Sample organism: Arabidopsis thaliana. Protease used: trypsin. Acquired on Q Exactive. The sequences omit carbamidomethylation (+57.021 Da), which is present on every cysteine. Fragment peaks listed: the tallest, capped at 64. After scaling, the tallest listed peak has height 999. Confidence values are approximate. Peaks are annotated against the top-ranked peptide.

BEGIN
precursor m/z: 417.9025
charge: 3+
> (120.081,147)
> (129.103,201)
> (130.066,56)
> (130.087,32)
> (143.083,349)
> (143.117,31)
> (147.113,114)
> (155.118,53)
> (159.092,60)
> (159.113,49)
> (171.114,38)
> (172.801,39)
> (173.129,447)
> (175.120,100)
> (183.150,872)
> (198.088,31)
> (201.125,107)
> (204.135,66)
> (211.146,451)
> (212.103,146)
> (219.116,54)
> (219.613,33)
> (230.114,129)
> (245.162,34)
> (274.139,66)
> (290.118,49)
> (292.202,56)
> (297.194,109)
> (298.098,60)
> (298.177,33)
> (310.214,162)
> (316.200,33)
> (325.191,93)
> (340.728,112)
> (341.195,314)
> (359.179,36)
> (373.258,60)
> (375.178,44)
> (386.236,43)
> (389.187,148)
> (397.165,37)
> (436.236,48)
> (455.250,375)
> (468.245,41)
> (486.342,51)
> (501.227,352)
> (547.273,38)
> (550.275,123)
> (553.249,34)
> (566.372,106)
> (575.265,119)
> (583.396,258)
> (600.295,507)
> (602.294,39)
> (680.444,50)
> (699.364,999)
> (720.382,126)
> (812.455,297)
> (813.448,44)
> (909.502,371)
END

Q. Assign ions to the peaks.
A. [(699.364, "y6"), (183.150, "int(LP-CO)"), (600.295, "y5"), (211.146, "int(LP)"), (173.129, "int(SL-CO)"), (455.250, "y8++"), (909.502, "y8"), (501.227, "y4"), (143.083, "b2"), (341.195, "y3"), (812.455, "y7"), (129.103, "y1-H2O"), (310.214, "int(PIV)"), (212.103, "b3-H2O"), (230.114, "b3"), (147.113, "y1"), (201.125, "int(SL)"), (325.191, "b4-H2O"), (204.135, "y2"), (298.098, "int(CH)"), (397.165, "int(VCH)"), (359.179, "int(VVC)"), (298.177, "int(SLP)"), (130.087, "y1-NH3")]

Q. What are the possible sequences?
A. AASLPIVVCHGK
Probability: 0.99

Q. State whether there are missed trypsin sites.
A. Zero missed sites.